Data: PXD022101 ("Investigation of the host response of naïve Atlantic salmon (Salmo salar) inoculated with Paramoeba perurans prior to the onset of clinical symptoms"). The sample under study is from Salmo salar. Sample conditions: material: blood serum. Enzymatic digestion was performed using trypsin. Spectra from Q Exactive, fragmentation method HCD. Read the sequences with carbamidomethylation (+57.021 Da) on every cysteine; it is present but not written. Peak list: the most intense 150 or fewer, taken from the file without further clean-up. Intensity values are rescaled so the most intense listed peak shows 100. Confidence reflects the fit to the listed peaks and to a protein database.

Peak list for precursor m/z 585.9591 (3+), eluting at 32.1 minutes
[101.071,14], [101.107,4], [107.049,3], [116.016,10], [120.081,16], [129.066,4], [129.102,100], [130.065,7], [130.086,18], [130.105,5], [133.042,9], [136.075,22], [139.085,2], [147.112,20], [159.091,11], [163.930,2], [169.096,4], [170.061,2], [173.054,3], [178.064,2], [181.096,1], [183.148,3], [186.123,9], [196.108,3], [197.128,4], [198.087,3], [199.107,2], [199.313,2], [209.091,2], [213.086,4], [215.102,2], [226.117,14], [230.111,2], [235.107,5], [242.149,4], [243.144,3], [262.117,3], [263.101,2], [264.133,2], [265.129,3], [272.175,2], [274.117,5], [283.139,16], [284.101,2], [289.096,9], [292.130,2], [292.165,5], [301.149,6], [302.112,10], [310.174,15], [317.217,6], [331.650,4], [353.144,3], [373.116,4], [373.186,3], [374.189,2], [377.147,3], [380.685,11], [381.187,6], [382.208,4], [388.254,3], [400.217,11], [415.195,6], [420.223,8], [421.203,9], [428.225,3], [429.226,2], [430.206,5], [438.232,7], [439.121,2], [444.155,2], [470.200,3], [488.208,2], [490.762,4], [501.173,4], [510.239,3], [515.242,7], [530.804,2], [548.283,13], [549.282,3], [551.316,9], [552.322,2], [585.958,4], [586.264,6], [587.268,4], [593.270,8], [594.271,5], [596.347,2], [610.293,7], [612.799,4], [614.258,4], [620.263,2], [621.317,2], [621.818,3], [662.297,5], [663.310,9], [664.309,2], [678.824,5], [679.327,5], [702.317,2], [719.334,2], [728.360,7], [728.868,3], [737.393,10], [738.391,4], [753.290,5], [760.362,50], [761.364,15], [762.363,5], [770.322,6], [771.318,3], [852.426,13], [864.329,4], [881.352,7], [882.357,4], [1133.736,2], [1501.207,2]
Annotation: 147.11 is y1 +K, 310.17 is y2 +Y, 438.23 is y3 +Q, 551.32 is y4 +I, 737.39 is y5 +W, 852.43 is y6 +D, 490.76 is y7^2+ +K, 621.32 is y9^2+ +FN, 678.82 is y10^2+ +D, 728.36 is y11^2+ +V, 173.05 is b2 +DG, 301.15 is b3 +K, 400.22 is b4 +V, 515.24 is b5 +D, 510.24 is b9^2+, 129.10 is y1-H2O, 130.09 is y1-NH3, 292.17 is y2-H2O, 420.22 is y3-H2O, 421.20 is y3-NH3, 612.80 is y9-NH3^2+, 283.14 is b3-H2O, 382.21 is b4-H2O, 585.96 is parent^3+, 415.20 is internal-DWI, 428.23 is internal-WIQ, 101.07 is Imm-Q, 101.11 is Imm-K, 120.08 is Imm-F, 136.08 is Imm-Y, 159.09 is Imm-W, 130.11 is y1-H2O 13C, 552.32 is y4 13C, 621.82 is y9^2+ 13C, 679.33 is y10^2+ 13C, 728.87 is y11^2+ 13C, 738.39 is y5 13C
Matches: {"DGKVDFNKDWIQYK": "very strong"}
Error: -4.2 ppm; Share of listed intensity explained: 50%; Bond coverage: 11 of 13; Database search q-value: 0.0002; Source protein: Fibrinogen gamma chain (fgg, A0A1S3RF10); Position in protein: 218-231; Species: Salmo salar
Another precursor seems to contribute: KWDYCQIPDCAGLK (3+), giving 317.22 is y3, 388.25 is y4, 430.21 is b3, 548.28 is y5, 593.27 is b4, 663.31 is y6, 760.36 is y7, 881.35 is b6